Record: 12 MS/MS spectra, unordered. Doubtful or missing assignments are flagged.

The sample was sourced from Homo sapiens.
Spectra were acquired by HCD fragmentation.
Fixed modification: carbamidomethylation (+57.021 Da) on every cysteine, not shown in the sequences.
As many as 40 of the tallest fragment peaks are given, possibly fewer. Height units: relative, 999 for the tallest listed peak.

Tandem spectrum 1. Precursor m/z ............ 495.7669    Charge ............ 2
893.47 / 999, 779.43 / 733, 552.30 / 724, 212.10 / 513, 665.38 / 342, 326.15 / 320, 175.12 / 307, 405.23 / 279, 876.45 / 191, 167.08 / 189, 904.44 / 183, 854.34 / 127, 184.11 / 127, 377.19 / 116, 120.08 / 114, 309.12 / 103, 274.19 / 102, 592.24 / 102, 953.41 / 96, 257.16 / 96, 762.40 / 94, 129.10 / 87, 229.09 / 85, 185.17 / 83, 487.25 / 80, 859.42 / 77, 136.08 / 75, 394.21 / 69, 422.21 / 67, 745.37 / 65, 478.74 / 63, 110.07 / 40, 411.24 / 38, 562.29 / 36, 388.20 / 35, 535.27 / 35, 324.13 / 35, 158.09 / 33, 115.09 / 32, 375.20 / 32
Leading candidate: PNNLFMVR
How sure: confident
Backbone bonds with an ion: 7 of 7 | Taxon: Homo sapiens | Precursor neutral mass: 989.519 Da | Order not shown by the fragments: none
Fragment annotation: 120.08 = imm(F) | 158.09 = y1-NH3 | 175.12 = y1 | 184.11 = a2 | 212.10 = b2 | 229.09 = NN internal | 257.16 = y2-NH3 | 274.19 = y2 | 309.12 = b3-NH3 | 326.15 = b3 | 375.20 = NLF internal | 388.20 = y3-NH3 | 405.23 = y3 | 422.21 = b4-NH3 | 487.25 = prec-NH3++ | 535.27 = y4-NH3 | 552.30 = y4 | 665.38 = y5 | 762.40 = y6-NH3 | 779.43 = y6 | 876.45 = y7-NH3 | 893.47 = y7

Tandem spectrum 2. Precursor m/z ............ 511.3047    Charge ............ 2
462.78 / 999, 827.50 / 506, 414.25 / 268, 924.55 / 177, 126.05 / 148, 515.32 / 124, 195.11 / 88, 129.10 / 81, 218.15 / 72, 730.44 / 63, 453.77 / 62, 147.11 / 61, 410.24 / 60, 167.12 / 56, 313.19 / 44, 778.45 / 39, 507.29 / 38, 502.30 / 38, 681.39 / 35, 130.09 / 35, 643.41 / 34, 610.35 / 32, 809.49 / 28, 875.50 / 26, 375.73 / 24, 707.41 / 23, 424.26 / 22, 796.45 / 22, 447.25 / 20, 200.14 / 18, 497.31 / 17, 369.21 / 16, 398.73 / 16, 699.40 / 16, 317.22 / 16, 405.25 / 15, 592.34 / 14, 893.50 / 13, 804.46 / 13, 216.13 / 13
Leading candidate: PPPSKPTVAK
How sure: confident
Backbone bonds with an ion: 8 of 9 | Taxon: Homo sapiens | Precursor neutral mass: 1020.595 Da | Order not shown by the fragments: P6-T7
Fragment annotation: 129.10 = y1-H2O | 130.09 = y1-NH3 | 147.11 = y1 | 167.12 = a2 | 195.11 = b2 | 200.14 = y2-H2O | 216.13 = SK internal | 218.15 = y2 | 313.19 = PSK internal | 317.22 = y3 | 369.21 = PTVA internal | 405.25 = y8-H2O++ | 410.24 = PPSK internal | 414.25 = y8++ | 453.77 = y9-H2O++ | 462.78 = y9++ | 497.31 = y5-H2O | 502.30 = prec-H2O++ | 507.29 = b5 | 515.32 = y5 | 610.35 = PSKPTV internal | 643.41 = y6 | 730.44 = y7 | 804.46 = b8 | 809.49 = y8-H2O | 827.50 = y8 | 875.50 = b9 | 924.55 = y9

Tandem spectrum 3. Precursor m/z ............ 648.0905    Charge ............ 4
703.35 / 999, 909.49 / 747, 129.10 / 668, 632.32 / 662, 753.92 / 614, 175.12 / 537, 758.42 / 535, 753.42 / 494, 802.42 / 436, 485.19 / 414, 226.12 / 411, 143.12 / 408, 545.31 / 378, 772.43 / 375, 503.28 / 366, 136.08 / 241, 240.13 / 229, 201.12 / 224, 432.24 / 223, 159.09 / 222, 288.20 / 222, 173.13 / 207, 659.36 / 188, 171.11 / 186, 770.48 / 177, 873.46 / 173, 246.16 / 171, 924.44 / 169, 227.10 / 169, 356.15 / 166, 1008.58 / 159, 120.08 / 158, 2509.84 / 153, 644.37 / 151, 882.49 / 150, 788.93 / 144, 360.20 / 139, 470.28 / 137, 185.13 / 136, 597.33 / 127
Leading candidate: [+43.0058]-LAKVQRAVCMLSNTTAVAEAWAR
How sure: fairly confident
Backbone bonds with an ion: 7 of 22 | Taxon: Homo sapiens | Precursor neutral mass: 2588.333 Da | Order not shown by the fragments: L1-T15, E19-A20
Fragment annotation: 129.10 = a1 | 159.09 = imm(W) | 175.12 = y1 | 246.16 = y2 | 432.24 = y3 | 632.32 = y5 | 703.35 = y6 | 802.42 = y7 | 873.46 = y8

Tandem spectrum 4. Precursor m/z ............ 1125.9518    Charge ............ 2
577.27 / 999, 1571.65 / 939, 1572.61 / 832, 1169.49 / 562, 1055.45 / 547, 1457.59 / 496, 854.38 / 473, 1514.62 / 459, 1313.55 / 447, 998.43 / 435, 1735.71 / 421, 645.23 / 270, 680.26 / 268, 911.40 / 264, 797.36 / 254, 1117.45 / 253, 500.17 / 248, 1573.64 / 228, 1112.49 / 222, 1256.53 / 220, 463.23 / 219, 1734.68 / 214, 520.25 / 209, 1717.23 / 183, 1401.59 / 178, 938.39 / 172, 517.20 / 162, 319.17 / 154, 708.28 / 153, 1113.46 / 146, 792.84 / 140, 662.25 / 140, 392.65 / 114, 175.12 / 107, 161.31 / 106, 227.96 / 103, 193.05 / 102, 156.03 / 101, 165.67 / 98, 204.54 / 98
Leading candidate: SGGSGGNYGGGSGSGGGSGGGYGGGSGSR
How sure: confident
Backbone bonds with an ion: 17 of 28 | Taxon: Homo sapiens | Precursor neutral mass: 2249.889 Da | Order not shown by the fragments: S1-N7, G11-S12, G21-Y22, G25-S26, G27-S28
Fragment annotation: 175.12 = y1 | 319.17 = y3 | 463.23 = y5 | 500.17 = b7-NH3 | 517.20 = b7 | 520.25 = y6 | 577.27 = y7 | 662.25 = b8-H2O | 680.26 = b8 | 797.36 = y9 | 854.38 = y10 | 911.40 = y11 | 998.43 = y12 | 1055.45 = y13 | 1117.45 = prec-NH3++ | 1169.49 = y15 | 1256.53 = y16 | 1313.55 = y17 | 1457.59 = y19 | 1514.62 = y20 | 1571.65 = y21

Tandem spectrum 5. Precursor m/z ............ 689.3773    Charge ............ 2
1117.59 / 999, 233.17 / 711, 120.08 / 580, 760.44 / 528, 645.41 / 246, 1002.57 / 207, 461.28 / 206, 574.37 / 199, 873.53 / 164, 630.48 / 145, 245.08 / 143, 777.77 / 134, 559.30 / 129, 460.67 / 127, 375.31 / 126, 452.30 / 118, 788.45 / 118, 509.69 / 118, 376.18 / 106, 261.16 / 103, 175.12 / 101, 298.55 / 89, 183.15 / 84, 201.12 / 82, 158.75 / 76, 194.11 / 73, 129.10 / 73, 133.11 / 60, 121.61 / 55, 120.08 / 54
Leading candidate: FIDEIDAIGTKR
How sure: tentative
Lower-ranked matches: FIDELDAIGTKR (tentative)
Leucine and isoleucine cannot be told apart here.
Precursor neutral mass: 1376.740 Da
Fragment annotation (top candidate): 120.08 = imm(F) | 175.12 = y1 | 233.17 = a2 | 245.08 = DE internal | 261.16 = b2 | 376.18 = b3 | 461.28 = y4 | 559.30 = y10++ | 574.37 = y5 | 645.41 = y6 | 760.44 = y7 | 873.53 = y8 | 1002.57 = y9 | 1117.59 = y10

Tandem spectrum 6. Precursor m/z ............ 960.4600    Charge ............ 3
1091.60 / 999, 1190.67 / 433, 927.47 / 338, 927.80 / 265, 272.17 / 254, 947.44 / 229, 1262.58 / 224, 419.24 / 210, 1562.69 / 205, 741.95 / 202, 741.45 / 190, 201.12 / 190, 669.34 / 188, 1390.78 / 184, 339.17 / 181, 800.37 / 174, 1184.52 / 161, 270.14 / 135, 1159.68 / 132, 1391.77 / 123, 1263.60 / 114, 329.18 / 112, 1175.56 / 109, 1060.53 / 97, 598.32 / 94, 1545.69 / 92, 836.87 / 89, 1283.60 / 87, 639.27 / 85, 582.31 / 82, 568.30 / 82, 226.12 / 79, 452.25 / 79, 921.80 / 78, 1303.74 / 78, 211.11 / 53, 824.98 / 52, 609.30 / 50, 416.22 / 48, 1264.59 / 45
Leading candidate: GERPVQHREVQGNESDLFMSYFPR picked at isotope +1
How sure: leaning
Lower-ranked matches: GERPVQHREVQ[+0.9840]GNESDLFMSYFPR (doubtful); GERPVQ[+0.9840]HREVQGNESDLFMSYFPR (doubtful)
Taxon: Homo sapiens | Precursor neutral mass: 2878.358 Da (M+1 peak)
Fragment annotation (top candidate): 272.17 = y2 | 419.24 = y3 | 582.31 = y4 | 669.34 = y5 | 800.37 = y6 | 836.87 = y14-H2O++ | 947.44 = y7 | 1060.53 = y8 | 1175.56 = y9 | 1262.58 = y10 | 1545.69 = y13-NH3 | 1562.69 = y13

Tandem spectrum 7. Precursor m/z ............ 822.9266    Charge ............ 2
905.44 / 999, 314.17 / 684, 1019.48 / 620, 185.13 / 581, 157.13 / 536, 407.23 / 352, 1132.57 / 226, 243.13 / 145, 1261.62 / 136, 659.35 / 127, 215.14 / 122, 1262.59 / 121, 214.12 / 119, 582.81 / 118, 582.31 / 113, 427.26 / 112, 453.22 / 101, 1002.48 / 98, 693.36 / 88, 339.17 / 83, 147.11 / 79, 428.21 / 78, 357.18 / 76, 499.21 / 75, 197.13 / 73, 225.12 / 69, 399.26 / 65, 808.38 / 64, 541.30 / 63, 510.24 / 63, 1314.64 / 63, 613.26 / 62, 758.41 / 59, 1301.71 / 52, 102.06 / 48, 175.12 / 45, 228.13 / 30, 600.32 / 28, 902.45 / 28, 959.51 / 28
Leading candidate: [+43.0058]-RAIEINPDSAQPYK
How sure: fairly confident
Backbone bonds with an ion: 8 of 13 | Precursor neutral mass: 1643.839 Da | Order not shown by the fragments: R1-I3, S9-Q11, P12-Y13
Fragment annotation: 102.06 = imm(E) | 147.11 = y1 | 157.13 = AI-CO internal | 185.13 = AI internal | 215.14 = IE-CO internal | 225.12 = IE-H2O internal | 228.13 = IN internal | 243.13 = IE internal | 314.17 = AIE internal | 339.17 = EIN-H2O internal | 357.18 = EIN internal | 407.23 = y3 | 427.26 = AIEI internal | 453.22 = y8++ | 499.21 = PDSAQ internal | 510.24 = y9++ | 693.36 = y6 | 808.38 = y7 | 905.44 = y8 | 1019.48 = y9 | 1132.57 = y10 | 1261.62 = y11

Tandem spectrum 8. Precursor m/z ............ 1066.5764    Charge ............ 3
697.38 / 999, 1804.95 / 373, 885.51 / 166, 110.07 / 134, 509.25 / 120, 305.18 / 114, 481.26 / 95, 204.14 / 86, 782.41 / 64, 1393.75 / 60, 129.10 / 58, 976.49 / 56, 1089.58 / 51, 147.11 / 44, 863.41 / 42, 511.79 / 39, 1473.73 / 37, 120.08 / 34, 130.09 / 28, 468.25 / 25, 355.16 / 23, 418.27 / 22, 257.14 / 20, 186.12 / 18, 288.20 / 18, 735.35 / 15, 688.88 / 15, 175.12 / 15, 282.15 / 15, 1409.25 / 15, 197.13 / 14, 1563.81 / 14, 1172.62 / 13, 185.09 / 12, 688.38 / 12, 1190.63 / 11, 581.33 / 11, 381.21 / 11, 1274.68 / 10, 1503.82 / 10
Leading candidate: EVDLYTAKGLFRAAVPSGASTGIYEALELR
How sure: tentative
Lower-ranked matches: QAAAQEERLADLASDLLLQYLLQGGARQR (doubtful)
More than one peptide fits the precursor and some of the fragments.
Precursor neutral mass: 3196.707 Da
Fragment annotation (top candidate): 120.08 = imm(F) | 175.12 = y1 | 185.09 = PS internal | 186.12 = KG internal | 197.13 = VP internal | 288.20 = y2 | 688.38 = b12-H2O++ | 688.88 = b12-H2O++ 13C | 697.38 = b12++ | 782.41 = y15++ | 1393.75 = b12 | 1563.81 = y15 | 1804.95 = y18

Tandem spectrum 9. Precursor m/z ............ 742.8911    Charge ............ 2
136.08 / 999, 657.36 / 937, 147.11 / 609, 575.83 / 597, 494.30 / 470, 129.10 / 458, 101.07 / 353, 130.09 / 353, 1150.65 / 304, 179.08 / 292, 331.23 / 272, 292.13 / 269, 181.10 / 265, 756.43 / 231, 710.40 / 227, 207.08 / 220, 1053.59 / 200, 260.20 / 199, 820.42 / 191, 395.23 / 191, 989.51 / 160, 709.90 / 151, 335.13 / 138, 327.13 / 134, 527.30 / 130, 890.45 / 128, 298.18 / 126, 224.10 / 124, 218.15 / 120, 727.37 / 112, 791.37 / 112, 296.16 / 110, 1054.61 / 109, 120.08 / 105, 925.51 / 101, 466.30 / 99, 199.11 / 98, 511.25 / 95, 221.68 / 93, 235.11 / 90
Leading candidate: [+43.0058]-YQPPTVVPGGDLAK
How sure: confident
Backbone bonds with an ion: 8 of 13 | Precursor neutral mass: 1483.768 Da | Order not shown by the fragments: P4-V6, P8-D11
Fragment annotation: 101.07 = imm(Q) | 129.10 = y1-H2O | 130.09 = y1-NH3 | 136.08 = imm(Y) | 147.11 = y1 | 179.08 = a1 | 181.10 = PT-H2O internal | 199.11 = PT internal | 207.08 = b1 | 218.15 = y2 | 296.16 = PPT internal | 298.18 = PTV internal | 327.13 = PGGD internal | 331.23 = y3 | 335.13 = b2 | 395.23 = PPTV internal | 494.30 = PPTVV internal | 511.25 = PGGDLA internal | 527.30 = y11++ | 575.83 = y12++ | 657.36 = y7 | 756.43 = y8 | 1053.59 = y11 | 1150.65 = y12

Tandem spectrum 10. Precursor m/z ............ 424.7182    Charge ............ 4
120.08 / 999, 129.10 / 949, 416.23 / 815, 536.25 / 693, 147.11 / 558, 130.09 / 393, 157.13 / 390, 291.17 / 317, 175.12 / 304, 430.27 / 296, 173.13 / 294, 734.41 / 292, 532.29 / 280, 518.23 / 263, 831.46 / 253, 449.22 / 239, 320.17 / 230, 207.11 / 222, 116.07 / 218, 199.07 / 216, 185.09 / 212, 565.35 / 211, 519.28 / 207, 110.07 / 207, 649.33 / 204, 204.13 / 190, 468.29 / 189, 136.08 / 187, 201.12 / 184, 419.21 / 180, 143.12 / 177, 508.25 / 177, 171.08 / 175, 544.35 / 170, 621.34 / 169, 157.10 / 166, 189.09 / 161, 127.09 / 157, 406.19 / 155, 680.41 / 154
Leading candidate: RYESLTDPSKLDSGK
How sure: confident
Backbone bonds with an ion: 11 of 14 | Precursor neutral mass: 1694.844 Da | Order not shown by the fragments: R1-Y2, T6-D7, S9-K10
Fragment annotation: 129.10 = y1-H2O | 130.09 = y1-NH3 | 136.08 = imm(Y) | 147.11 = y1 | 157.10 = PS-CO internal | 173.13 = SL-CO internal | 185.09 = PS internal | 201.12 = SL internal | 204.13 = y2 | 291.17 = y3 | 320.17 = b2 | 406.19 = y4 | 416.23 = y8++ | 449.22 = b3 | 508.25 = a4 | 518.23 = b4-H2O | 519.28 = y5 | 536.25 = b4 | 621.34 = a5 | 649.33 = b5 | 734.41 = y7 | 831.46 = y8

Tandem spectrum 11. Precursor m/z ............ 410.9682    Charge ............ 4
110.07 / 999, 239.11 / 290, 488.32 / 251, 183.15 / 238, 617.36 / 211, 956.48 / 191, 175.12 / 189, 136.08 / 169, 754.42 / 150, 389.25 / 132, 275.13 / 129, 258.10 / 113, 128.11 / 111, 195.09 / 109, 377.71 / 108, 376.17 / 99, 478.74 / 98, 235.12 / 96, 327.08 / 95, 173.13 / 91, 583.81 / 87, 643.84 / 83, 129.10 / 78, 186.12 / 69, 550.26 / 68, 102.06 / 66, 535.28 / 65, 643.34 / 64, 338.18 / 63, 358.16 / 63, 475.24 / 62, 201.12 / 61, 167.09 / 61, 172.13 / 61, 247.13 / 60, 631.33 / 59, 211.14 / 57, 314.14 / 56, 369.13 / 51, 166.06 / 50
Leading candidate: VTHHPISDHEVTLR
How sure: confident
Backbone bonds with an ion: 10 of 13 | Precursor neutral mass: 1639.844 Da | Order not shown by the fragments: V1-T2, S7-D8, T12-L13
Fragment annotation: 102.06 = imm(E) | 110.07 = imm(H) | 173.13 = a2 | 175.12 = y1 | 183.15 = PI-CO internal | 186.12 = y3-H2O++ | 201.12 = b2 | 211.14 = PI internal | 235.12 = HP internal | 239.11 = TH internal | 247.13 = HH-CO internal | 275.13 = HH internal | 338.18 = b3 | 358.16 = THH-H2O internal | 376.17 = THH internal | 377.71 = y6++ | 389.25 = y3 | 475.24 = b4 | 478.74 = y8++ | 488.32 = y4 | 535.28 = y9++ | 550.26 = PISDH internal | 583.81 = y10++ | 617.36 = y5 | 643.34 = y11-H2O++ | 643.84 = y11-H2O++ 13C | 754.42 = y6 | 956.48 = y8

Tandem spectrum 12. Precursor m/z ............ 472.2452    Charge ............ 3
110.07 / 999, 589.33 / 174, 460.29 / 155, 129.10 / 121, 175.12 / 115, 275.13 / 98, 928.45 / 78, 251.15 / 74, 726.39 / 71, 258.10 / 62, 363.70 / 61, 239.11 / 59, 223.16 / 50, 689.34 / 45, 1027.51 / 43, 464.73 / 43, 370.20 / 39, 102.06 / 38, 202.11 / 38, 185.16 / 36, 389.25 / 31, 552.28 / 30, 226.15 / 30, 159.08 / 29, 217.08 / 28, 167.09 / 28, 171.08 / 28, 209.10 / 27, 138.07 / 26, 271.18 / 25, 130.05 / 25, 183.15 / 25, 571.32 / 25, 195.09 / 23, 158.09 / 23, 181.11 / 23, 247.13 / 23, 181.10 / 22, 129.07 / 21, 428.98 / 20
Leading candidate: HHLVSDHEATLR
How sure: confident
Backbone bonds with an ion: 8 of 11 | Precursor neutral mass: 1413.714 Da | Order not shown by the fragments: S5-D6, T10-L11
Fragment annotation: 102.06 = imm(E) | 110.07 = imm(H) | 138.07 = b2++ | 158.09 = y1-NH3 | 175.12 = y1 | 223.16 = HL-CO internal | 247.13 = a2 | 251.15 = HL internal | 271.18 = y2-NH3 | 275.13 = b2 | 363.70 = y6++ | 370.20 = b3-H2O | 389.25 = y3 | 460.29 = y4 | 464.73 = y8++ | 571.32 = y5-H2O | 589.33 = y5 | 689.34 = b6 | 726.39 = y6 | 928.45 = y8 | 1027.51 = y9